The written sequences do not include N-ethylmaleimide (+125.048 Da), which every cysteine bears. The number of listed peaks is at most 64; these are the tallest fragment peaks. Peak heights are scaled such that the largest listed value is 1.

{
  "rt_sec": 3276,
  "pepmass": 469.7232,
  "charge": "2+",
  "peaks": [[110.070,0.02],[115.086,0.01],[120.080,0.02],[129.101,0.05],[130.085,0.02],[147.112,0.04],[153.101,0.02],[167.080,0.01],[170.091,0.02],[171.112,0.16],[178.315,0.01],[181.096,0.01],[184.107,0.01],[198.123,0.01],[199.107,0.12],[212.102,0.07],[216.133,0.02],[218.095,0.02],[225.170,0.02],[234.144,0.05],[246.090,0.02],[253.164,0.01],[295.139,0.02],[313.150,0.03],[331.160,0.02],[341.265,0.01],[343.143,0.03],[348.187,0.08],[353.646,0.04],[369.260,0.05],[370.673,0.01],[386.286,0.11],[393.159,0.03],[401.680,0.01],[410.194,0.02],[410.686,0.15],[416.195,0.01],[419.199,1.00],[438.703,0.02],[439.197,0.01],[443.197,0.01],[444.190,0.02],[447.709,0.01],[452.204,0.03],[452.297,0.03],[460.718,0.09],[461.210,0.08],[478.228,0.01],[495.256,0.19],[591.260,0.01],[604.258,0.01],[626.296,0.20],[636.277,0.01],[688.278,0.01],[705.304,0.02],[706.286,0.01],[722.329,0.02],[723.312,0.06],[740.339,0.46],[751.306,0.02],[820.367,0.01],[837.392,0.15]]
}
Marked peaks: y7++ 419.199 | y6+ 740.339 | y5+ 626.296 | y4+ 495.256 | a2+ 171.112 | y7-NH3++ 410.686 | y7+ 837.392 | b2+ 199.107 | prec-H2O++ 460.718 | y3+ 348.187 | prec-NH3++ 461.210 | PN internal 212.102 | y6-NH3+ 723.312 | y2+ 234.144 | y1-H2O+ 129.101 | y1+ 147.112 | b3+ 313.150 | NMF internal 393.159 | PNM internal 343.143 | b4+ 444.190 | y1-NH3+ 130.085 | imm(F) 120.080 | NM-CO internal 218.095 | y3-NH3+ 331.160 | b6+ 705.304 | y7-H2O++ 410.194 | b3-H2O+ 295.139 | NM internal 246.090 | y2-H2O+ 216.133 | y6-H2O+ 722.329 | b2-H2O+ 181.096 | PN-CO internal 184.107 | y7-NH3+ 820.367 | y4-NH3+ 478.228 | y6++ 370.673 | a4+ 416.195 | b5+ 591.260 | b6-NH3+ 688.278 | PNMFN internal 604.258
Proposed peptide: TPNMFNSK (prob. 0.99)
Formula: C40H63N11O13S | Matched intensity: 87% | Bond coverage: 7 of 7 | Neutral mass: 937.432 Da | Stretches of unproven order: none

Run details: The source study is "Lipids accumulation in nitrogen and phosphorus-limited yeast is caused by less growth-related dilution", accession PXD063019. Organisms in this study: Yarrowia lipolytica and Rhodotorula toruloides. Protease: trypsin. The spectra were recorded with HCD fragmentation.